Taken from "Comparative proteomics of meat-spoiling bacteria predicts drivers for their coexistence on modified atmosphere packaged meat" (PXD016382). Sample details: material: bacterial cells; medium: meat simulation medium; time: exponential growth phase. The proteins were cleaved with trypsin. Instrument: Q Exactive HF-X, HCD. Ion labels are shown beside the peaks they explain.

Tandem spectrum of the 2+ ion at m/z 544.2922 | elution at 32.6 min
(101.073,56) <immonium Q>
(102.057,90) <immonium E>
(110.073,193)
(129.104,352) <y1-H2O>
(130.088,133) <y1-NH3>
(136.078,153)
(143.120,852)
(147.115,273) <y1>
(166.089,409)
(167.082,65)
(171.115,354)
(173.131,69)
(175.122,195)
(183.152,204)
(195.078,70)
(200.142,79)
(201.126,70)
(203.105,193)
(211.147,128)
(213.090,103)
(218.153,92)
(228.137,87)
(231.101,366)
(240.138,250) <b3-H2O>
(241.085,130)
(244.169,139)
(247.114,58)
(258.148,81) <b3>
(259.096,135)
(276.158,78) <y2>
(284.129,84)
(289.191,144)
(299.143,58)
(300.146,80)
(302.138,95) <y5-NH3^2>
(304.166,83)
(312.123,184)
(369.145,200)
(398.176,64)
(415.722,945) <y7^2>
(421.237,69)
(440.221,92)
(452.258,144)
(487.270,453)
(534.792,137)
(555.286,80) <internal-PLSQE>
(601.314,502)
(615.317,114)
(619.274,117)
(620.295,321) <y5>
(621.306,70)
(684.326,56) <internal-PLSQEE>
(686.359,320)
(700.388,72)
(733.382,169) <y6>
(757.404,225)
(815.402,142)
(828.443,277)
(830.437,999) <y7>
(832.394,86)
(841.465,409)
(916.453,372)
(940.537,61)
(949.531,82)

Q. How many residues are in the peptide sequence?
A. 10 residues.

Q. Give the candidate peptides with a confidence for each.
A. GSIPLSQEEK (near certain)
Further peaks fit a co-eluting peptide: AVTEAYYAAK/2 at m/z 543.78, with b2 171.115, y2 218.153, y3 289.191, y4 452.258, y5 615.317, y6 686.359, y7 815.402, y8 916.453